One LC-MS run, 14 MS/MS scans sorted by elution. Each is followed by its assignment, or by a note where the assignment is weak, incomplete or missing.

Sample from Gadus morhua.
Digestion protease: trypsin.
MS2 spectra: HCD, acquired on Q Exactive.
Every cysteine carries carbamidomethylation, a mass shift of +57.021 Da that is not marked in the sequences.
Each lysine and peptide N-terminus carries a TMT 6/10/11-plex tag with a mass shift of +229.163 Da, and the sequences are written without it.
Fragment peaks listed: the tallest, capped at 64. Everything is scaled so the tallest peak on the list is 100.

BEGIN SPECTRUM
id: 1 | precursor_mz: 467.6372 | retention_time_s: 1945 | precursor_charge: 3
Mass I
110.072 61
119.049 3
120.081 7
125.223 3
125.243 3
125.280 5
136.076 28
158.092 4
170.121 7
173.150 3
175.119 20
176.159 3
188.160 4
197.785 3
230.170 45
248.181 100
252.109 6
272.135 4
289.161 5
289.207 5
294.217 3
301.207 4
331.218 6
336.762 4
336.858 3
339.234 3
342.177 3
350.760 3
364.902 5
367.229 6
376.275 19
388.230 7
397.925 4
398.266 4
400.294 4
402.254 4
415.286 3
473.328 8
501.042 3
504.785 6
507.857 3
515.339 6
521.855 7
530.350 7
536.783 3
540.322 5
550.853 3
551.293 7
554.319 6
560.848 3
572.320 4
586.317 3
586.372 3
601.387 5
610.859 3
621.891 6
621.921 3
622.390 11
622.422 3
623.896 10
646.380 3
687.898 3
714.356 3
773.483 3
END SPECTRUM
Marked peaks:
175.119,y1 +R
773.483,y5
550.853,y8++ +TII
301.207,b1 +A
402.254,b2 +T
515.339,b3 +I
521.855,b6++ +IGK
158.092,y1-NH3
342.177,y3-NH3
230.170,intact tag
Ranking:
* ATIIGKPSR - 75%

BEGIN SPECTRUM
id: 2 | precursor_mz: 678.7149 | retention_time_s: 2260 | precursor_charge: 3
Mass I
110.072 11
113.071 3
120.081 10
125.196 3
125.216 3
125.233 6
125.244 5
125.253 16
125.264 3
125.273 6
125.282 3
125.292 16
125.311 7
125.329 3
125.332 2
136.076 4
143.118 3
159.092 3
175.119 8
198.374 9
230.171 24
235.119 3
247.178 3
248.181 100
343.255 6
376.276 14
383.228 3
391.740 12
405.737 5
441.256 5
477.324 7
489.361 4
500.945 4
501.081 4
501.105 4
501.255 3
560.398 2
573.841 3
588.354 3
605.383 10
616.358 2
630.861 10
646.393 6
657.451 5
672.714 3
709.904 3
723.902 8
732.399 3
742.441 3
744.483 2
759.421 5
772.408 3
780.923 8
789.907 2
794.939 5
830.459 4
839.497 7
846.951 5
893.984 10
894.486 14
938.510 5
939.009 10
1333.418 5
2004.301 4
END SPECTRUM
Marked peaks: none
Ranking: no peptide assigned

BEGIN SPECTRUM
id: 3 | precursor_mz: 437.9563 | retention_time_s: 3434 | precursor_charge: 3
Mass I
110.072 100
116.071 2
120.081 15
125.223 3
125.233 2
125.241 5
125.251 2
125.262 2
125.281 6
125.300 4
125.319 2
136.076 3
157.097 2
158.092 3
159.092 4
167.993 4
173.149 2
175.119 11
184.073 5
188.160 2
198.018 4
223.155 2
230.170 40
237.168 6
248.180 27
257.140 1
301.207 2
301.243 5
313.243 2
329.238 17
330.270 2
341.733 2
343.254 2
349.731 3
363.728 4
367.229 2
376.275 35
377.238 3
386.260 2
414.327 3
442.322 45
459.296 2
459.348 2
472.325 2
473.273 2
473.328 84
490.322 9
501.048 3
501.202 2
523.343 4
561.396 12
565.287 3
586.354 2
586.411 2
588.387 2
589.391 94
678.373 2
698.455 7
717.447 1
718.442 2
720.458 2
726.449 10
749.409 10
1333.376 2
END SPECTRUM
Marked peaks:
376.275,y1 +K
473.328,y2 +P
237.168,y2++
586.411,y3 +I
329.238,b1 +V
442.322,b2 +L
589.391,b3 +F
726.449,b4 +H
363.728,b4++
301.243,a1
414.327,a2
561.396,a3
698.455,a4
110.072,immonium H
120.081,immonium F
230.170,intact tag
Ranking:
* VLFHIPK - 85%
Mods: only the fixed ones; Formula: C59[13C]8H108N12[15N]2O12; Mass error: -0.7 ppm; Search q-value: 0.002; Order taken from the database: none

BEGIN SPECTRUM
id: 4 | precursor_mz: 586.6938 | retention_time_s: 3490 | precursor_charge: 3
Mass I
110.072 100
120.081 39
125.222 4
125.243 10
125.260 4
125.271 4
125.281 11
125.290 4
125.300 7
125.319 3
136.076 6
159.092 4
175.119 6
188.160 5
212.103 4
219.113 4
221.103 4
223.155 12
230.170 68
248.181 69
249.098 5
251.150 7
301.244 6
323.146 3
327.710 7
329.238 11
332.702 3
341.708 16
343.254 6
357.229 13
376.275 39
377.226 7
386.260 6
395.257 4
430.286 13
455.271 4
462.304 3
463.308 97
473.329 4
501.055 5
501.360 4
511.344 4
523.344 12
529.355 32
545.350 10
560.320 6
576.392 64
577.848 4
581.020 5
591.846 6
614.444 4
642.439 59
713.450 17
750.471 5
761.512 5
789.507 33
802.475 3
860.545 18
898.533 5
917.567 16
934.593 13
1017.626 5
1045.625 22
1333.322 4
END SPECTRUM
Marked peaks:
376.275,y1 +K
523.344,y2 +F
750.471,y4 +NI
343.254,b1 +L
545.350,b3 +TT
341.708,b4++ +H
377.226,b5++ +A
455.271,b7++ +VG
332.702,b4-H2O++
581.020,prec-NH3+++
110.072,immonium H
120.081,immonium F
230.170,intact tag
Ranking:
* LTTHAVGVNIFK - 85%
Mods: only the fixed ones; Formula: C76[13C]8H138N18[15N]2O20; Mass error: -0.5 ppm; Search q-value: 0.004; Order taken from the database: V6-G7, N9-I10

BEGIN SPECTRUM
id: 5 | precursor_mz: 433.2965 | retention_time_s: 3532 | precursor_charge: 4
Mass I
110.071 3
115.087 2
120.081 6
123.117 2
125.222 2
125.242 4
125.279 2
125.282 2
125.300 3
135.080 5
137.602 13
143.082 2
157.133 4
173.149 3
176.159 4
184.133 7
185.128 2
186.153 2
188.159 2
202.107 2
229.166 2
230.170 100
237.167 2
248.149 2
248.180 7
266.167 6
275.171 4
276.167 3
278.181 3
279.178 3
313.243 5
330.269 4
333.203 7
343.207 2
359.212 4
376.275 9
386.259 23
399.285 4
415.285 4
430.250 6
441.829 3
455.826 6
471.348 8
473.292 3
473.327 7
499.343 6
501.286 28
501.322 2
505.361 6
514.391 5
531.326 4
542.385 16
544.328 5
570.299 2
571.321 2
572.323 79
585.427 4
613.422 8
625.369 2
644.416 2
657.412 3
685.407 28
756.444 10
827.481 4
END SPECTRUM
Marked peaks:
376.275,y1 +K
473.327,y2 +P
237.167,y2++
399.285,b3++ +KPL
455.826,b4++ +I
505.361,b5++ +V
279.178,y3-NH3++
120.081,immonium F
230.170,intact tag
Ranking:
* KPLIVFTPK - 30%

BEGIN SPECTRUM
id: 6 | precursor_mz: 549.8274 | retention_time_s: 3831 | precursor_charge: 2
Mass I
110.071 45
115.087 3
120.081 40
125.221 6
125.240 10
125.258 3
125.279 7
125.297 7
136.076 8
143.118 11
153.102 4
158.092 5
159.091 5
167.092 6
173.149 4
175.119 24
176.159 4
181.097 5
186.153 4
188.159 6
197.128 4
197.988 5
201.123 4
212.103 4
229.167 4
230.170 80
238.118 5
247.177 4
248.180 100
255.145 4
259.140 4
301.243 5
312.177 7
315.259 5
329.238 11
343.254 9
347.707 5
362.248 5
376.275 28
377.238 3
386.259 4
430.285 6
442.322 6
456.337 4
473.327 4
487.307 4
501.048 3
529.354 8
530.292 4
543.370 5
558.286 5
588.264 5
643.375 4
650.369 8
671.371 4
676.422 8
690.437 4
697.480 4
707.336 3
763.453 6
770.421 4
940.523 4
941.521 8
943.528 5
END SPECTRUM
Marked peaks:
175.119,y1 +R
770.421,y6
329.238,b1 +V
430.285,b2 +T
529.354,b3 +V
676.422,b4 +F
158.092,y1-NH3
259.140,y2-NH3
301.243,a1
120.081,immonium F
230.170,intact tag
Ranking:
* VTVFFTR - 70%

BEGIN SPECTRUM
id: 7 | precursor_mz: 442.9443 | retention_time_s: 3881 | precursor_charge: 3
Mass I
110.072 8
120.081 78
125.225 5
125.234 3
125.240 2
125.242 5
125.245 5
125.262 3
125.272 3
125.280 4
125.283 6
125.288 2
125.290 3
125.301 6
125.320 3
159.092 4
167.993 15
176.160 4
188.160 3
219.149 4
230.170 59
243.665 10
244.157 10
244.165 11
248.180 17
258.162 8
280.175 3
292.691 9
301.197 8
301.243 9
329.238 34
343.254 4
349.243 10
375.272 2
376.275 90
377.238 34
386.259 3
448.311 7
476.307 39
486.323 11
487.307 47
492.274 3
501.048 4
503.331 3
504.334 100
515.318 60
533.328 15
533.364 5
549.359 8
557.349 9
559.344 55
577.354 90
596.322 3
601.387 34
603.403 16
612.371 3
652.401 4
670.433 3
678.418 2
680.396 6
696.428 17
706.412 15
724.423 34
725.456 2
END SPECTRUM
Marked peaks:
376.275,y1 +K
504.334,y2 +Q
603.403,y3 +V
377.238,b1 +F
476.307,b2 +V
577.354,b3 +T
724.423,b4 +F
486.323,y2-H2O
487.307,y2-NH3
244.157,y2-NH3++
559.344,b3-H2O
706.412,b4-H2O
349.243,a1
448.311,a2
549.359,a3
696.428,a4
120.081,immonium F
230.170,intact tag
Ranking:
* FVTFVQK - 95%
Mods: only the fixed ones; Formula: C59[13C]8H105N11[15N]2O14; Mass error: -0.2 ppm; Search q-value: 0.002; Order taken from the database: none

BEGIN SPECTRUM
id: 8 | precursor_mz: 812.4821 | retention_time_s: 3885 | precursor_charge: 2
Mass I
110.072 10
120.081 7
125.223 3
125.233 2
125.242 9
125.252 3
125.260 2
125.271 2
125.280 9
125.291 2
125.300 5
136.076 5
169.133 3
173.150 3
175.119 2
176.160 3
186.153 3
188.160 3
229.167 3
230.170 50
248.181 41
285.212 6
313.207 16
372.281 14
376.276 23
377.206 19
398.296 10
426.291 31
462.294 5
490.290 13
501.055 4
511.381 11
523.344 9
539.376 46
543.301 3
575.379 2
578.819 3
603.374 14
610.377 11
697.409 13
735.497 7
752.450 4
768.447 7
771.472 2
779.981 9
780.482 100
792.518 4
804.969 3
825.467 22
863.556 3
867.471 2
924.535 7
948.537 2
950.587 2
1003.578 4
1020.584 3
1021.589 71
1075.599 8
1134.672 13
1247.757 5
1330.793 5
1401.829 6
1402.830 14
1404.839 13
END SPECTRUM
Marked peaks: none
Ranking: no reliable match

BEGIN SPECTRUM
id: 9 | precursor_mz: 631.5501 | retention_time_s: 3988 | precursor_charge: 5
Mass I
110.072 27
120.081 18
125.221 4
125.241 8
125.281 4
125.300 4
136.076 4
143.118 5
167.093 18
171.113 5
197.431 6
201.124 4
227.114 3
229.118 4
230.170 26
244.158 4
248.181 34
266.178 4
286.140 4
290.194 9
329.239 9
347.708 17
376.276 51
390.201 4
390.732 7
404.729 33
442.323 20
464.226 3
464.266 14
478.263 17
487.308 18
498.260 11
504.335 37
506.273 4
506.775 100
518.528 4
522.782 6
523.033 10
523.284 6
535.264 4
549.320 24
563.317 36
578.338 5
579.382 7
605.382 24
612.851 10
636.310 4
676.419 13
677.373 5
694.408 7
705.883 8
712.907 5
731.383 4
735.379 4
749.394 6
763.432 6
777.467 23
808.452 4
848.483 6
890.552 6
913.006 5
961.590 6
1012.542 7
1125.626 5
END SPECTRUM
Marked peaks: none
Ranking: no reliable match

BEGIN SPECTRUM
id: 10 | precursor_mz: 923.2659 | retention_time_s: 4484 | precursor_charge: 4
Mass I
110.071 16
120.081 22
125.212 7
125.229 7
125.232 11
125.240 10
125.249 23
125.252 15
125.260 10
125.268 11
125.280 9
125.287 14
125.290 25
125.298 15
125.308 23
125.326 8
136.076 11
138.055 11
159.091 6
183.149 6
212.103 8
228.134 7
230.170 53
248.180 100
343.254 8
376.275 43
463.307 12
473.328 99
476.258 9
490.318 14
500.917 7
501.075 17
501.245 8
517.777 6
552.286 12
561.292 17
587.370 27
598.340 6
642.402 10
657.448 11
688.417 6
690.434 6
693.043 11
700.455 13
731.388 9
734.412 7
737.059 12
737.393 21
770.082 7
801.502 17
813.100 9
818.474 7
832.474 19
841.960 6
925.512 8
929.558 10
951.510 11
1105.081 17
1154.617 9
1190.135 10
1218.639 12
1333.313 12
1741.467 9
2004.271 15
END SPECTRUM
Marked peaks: none
Ranking: no confident match

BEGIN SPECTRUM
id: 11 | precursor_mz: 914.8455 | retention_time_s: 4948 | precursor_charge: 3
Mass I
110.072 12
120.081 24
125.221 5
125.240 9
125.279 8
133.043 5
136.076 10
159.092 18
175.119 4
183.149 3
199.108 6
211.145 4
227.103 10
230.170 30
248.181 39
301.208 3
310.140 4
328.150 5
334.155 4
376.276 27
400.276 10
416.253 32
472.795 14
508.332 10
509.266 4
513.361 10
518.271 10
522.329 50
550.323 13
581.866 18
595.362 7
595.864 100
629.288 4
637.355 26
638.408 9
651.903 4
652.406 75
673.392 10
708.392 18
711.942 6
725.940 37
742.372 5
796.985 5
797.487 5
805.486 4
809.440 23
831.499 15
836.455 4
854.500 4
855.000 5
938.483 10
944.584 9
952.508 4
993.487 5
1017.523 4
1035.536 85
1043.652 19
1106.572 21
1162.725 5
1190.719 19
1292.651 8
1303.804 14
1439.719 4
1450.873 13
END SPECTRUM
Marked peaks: none
Ranking: no reliable match

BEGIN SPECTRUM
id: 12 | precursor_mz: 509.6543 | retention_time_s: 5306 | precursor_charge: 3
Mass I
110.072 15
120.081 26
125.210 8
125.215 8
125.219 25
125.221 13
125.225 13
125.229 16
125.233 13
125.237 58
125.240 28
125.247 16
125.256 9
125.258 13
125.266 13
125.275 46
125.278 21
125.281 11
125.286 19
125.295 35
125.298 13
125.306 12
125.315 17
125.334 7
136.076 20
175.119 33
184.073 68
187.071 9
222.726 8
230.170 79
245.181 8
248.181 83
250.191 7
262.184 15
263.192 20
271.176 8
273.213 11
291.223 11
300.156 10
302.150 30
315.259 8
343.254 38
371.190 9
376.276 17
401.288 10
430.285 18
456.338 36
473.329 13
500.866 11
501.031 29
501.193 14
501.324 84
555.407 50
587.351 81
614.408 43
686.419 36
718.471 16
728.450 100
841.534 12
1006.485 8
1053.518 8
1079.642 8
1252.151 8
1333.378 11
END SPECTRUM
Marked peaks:
175.119,y1 +R
401.288,y3 +LL
587.351,y5 +GE
686.419,y6 +V
343.254,b1 +I
430.285,b2 +S
501.324,b3 +A
614.408,b4 +L
728.450,b5 +N
841.534,b6 +I
271.176,y2-NH3
315.259,a1
473.329,a3
300.156,int. GEL
230.170,intact tag
Ranking:
* ISALNIVGELLR - 99%
Mods: only the fixed ones; Formula: C66[13C]4H124N17[15N]O19; Mass error: +1.0 ppm; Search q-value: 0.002; Order taken from the database: G8-E9

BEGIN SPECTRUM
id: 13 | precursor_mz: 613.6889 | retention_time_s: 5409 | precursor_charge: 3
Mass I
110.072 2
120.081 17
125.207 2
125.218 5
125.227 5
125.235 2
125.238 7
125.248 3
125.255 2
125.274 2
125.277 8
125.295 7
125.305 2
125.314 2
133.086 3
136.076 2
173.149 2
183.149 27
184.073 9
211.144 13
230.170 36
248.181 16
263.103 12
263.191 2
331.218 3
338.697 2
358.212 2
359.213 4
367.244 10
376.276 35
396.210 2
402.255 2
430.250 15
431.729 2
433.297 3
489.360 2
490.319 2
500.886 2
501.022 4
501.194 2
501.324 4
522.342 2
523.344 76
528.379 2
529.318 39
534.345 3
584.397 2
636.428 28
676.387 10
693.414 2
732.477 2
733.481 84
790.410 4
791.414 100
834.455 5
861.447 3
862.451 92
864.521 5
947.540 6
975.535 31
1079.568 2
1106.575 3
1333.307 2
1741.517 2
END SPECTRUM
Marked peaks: none
Ranking: unidentified

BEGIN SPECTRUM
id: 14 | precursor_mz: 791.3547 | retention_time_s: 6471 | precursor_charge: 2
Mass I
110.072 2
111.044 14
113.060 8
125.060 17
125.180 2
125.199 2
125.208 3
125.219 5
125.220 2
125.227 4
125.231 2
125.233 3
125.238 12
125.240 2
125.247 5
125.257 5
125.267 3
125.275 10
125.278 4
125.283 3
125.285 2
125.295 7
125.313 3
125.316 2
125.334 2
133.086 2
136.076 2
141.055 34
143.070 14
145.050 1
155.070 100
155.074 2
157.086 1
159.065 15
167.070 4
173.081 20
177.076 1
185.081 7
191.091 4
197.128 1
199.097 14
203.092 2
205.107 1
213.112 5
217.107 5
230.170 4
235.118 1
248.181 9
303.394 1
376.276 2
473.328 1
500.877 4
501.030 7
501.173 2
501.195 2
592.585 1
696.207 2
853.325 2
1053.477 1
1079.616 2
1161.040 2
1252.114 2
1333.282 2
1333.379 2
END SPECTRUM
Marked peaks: none
Ranking: no reliable match